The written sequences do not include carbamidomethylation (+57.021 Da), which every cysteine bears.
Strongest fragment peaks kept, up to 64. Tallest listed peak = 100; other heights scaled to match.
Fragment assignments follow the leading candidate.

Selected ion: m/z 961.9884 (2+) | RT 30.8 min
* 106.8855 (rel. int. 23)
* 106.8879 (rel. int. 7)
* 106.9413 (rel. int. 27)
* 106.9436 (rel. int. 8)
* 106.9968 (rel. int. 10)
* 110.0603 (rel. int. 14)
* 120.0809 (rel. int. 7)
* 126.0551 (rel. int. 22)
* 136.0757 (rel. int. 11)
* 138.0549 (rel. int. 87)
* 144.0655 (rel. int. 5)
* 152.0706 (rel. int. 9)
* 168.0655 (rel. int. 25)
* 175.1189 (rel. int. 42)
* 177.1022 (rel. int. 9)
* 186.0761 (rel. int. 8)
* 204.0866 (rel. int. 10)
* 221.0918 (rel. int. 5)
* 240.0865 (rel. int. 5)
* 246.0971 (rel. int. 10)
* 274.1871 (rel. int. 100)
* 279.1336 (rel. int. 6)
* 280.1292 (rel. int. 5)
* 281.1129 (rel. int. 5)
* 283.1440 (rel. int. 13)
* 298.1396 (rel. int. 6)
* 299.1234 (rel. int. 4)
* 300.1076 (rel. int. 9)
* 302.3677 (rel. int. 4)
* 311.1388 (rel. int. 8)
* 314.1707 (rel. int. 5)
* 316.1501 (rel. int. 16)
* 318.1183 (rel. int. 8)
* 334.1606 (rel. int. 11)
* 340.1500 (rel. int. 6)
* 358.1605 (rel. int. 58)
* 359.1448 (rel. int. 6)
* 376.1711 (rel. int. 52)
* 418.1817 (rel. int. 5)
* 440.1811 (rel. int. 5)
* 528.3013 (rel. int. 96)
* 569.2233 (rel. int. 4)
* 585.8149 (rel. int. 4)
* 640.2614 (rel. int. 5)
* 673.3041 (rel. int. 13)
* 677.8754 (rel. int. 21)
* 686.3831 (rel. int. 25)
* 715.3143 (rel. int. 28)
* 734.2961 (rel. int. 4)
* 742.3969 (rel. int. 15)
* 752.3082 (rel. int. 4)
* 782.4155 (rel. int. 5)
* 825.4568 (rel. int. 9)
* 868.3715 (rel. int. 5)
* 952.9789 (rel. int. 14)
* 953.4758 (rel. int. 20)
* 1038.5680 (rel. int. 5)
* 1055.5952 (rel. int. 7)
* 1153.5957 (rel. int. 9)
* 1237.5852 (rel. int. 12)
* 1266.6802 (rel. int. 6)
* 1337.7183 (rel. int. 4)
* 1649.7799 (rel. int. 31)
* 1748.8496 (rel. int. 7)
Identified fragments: {"imm F": 120.08, "imm Y": 136.08, "y(1)+": 175.12, "y(2)+": 274.19, "a(2)+": 283.14, "int SVE-H2O": 298.14, "b(2)+": 311.14, "int EAL": 314.17, "int SVE": 316.15, "b(3)+": 440.18, "y(9)++": 528.30, "b(4)+": 569.22, "y(10)++": 585.81, "b(5)+": 640.26, "y(12)++": 677.88, "y(6)+": 686.38, "y(13)++": 742.40, "y(7)-NH3+": 825.46, "b(7)+": 868.37, "parent-H2O++": 952.98, "parent-NH3++": 953.48, "y(9)-NH3+": 1038.57, "y(9)+": 1055.60, "y(10)-NH3+": 1153.60, "b(10)+": 1237.59, "y(11)-NH3+": 1266.68, "y(12)-NH3+": 1337.72, "b(14)+": 1649.78, "b(15)+": 1748.85}
Likeliest peptide: YFEEALDNVRPSVEVR, confident
Modified residues: none
Formula: C85H131N23O28
Calculated monoisotopic mass: 1921.9534 Da
Cleavages seen: 9 of 15
Neutral mass: 1921.962 Da

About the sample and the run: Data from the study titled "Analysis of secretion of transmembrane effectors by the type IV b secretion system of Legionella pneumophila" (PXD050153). This sample is of Legionella pneumophila origin. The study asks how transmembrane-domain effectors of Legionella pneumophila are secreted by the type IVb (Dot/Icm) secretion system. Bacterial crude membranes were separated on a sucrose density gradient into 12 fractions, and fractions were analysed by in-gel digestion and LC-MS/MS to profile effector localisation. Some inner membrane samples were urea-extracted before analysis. Cleavage enzyme: trypsin. Spectra were acquired by HCD fragmentation; the instrument was Q Exactive.